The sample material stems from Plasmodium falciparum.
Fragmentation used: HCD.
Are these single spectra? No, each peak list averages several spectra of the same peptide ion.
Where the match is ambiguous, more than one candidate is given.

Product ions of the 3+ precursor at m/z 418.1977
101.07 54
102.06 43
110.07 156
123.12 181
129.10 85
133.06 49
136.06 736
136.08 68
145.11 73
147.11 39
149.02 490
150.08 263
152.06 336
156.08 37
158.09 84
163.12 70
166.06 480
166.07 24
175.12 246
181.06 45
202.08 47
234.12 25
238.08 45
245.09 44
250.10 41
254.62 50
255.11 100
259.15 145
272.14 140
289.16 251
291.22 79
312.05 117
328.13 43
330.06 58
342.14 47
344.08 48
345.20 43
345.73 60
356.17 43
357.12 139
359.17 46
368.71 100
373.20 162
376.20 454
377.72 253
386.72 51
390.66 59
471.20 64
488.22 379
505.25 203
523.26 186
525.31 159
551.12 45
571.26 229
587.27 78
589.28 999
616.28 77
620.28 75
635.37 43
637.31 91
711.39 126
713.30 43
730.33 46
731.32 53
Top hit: [+144.1021]-NNDQNFSNR
Estimated confidence: almost certain, 99%
PTMs: an iTRAQ 4-plex tag on the N-terminus
Formula: C47[13C]3H77N18[15N]O19
Explained intensity: 32%
Cleavages seen: 8 of 8
Marked peaks: {"175.12": "y1", "289.16": "y2", "376.20": "y3", "523.26": "y4", "637.31": "y5", "259.15": "b1", "373.20": "b2", "488.22": "b3", "616.28": "b4", "730.33": "b5", "158.09": "y1-NH3", "272.14": "y2-NH3", "359.17": "y3-NH3", "505.25": "y4-H2O", "620.28": "y5-NH3", "356.17": "b2-NH3", "471.20": "b3-NH3", "713.30": "b5-NH3", "345.20": "a2", "101.07": "imm(Q)", "145.11": "intact tag"}